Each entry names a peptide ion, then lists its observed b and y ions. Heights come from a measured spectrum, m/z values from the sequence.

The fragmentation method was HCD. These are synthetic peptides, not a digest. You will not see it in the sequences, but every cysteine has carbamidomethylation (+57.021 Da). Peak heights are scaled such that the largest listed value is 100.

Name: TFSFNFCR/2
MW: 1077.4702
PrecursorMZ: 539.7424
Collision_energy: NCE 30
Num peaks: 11
175.1190 4 y1
249.1234 17 b2
335.1496 4 y2
336.1554 4 b3
482.2180 7 y3
596.2609 18 y4
597.2667 3 b5
743.3293 18 y5
744.3351 4 b6
830.3614 100 y6
977.4298 3 y7

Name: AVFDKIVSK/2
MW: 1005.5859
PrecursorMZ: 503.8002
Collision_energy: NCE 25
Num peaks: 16
147.1128 8 y1
171.1128 35 b2
234.1448 15 y2
318.1812 4 b3
333.2133 5 y3
418.7475 100 y7++
433.2082 4 b4
446.2973 5 y4
468.2816 21 y8++
561.3031 3 b5
574.3923 11 y5
674.3872 6 b6
689.4192 20 y6
773.4556 10 b7
836.4876 95 y7
860.4876 5 b8

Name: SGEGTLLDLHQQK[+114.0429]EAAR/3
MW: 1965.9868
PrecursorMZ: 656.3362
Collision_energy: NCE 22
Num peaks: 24
145.0608 10 b2
175.1190 2 y1
274.1034 18 b3
317.1932 2 y3
331.1248 6 b4
432.1725 7 b5
446.2358 2 y4
541.2785 4 y8++
545.2566 6 b6
597.8206 22 y9++
655.3340 40 y10++
658.3406 4 b7
688.3737 3 y5
711.8760 81 y11++
761.3864 3 b13++
768.4181 71 y12++
773.3676 3 b8
816.4323 2 y6
818.9419 31 y13++
847.4526 100 y14++
861.4263 3 b15++
911.9739 15 y15++
940.4847 4 y16++
944.4908 3 y7

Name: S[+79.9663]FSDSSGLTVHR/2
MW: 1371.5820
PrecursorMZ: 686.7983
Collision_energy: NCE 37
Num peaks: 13
175.1190 57 y1
312.1779 43 y2
315.0740 8 b2
385.2194 4 y7++
411.2463 23 y3
428.7354 4 y8++
512.2939 53 y4
625.3780 23 y5
682.3995 69 y6
769.4315 75 y7
856.4636 100 y8
971.4905 51 y9
1058.5225 37 y10

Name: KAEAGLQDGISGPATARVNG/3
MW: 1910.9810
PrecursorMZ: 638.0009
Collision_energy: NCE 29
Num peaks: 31
190.0822 5 y2
200.1394 3 b2
329.1819 4 b3
349.6952 6 b7++
393.2169 100 y8++
400.2191 8 b4
407.2087 9 b8++
421.7276 17 y9++
435.7194 18 b9++
445.2518 6 y4
457.2405 10 b5
465.2436 8 y10++
492.2614 3 b10++
516.2889 28 y5
521.7856 3 y11++
535.7775 12 b11++
564.2882 5 b12++
570.3246 29 b6
617.3365 57 y6
688.3737 34 y7
698.3832 17 b7
785.4265 91 y8
812.4261 5 b17++
813.4101 12 b8
842.4479 62 y9
870.4316 81 b9
929.4799 92 y10
983.5156 36 b10
1042.5640 4 y11
1070.5476 15 b11
1127.5691 16 b12

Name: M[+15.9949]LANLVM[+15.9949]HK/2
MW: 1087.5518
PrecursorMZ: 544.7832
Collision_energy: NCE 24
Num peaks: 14
147.1128 10 y1
261.1267 71 b2
284.1717 14 y2
332.1638 43 b3
414.7234 10 y7++
431.2071 24 y3
446.2068 10 b4
530.2755 33 y4
559.2908 19 b5
643.3596 19 y5
658.3593 5 b6
757.4025 67 y6
828.4396 100 y7
941.5237 10 y8

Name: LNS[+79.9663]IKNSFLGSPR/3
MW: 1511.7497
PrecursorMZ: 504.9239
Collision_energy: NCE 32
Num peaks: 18
175.1190 7 y1
228.1343 7 b2
265.1583 3 y5++
272.1717 7 y2
359.2037 7 y3
395.1326 3 b3
416.2252 100 y4
419.1969 2 b7++
503.2774 5 y9++
529.3093 62 y5
559.8195 2 y10++
636.3116 1 b5
676.3777 8 y6
763.4097 6 y7
837.3866 6 b7
877.4526 11 y8
984.4550 4 b8
1005.5476 3 y9

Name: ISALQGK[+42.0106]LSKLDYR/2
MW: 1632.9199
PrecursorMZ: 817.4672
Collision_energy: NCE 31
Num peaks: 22
175.1190 16 y1
201.1234 5 b2
272.1605 24 b3
338.1823 100 y2
385.2445 12 b4
453.2092 13 y3
561.3193 4 y9++
566.2933 6 y4
625.3486 12 y10++
681.8906 23 y11++
694.3882 6 y5
717.4092 21 y12++
740.4301 6 b7
760.9252 24 y13++
781.4203 34 y6
853.5142 4 b8
894.5043 23 y7
1064.6099 13 y8
1121.6313 81 y9
1249.6899 44 y10
1296.7522 25 b12
1362.7739 5 y11

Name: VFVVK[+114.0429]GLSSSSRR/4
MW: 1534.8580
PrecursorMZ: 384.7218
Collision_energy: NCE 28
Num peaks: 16
175.1190 5 y1
247.1441 37 b2
296.6617 2 y5++
340.1777 20 y6++
346.2125 11 b3
364.5354 6 y9+++
396.7198 10 y7++
397.5582 17 y10+++
425.2305 100 y8++
430.5810 12 y11+++
479.6038 4 y12+++
546.2994 70 y9++
595.8336 75 y10++
645.3679 11 y11++
679.3482 1 y6
849.4537 1 y8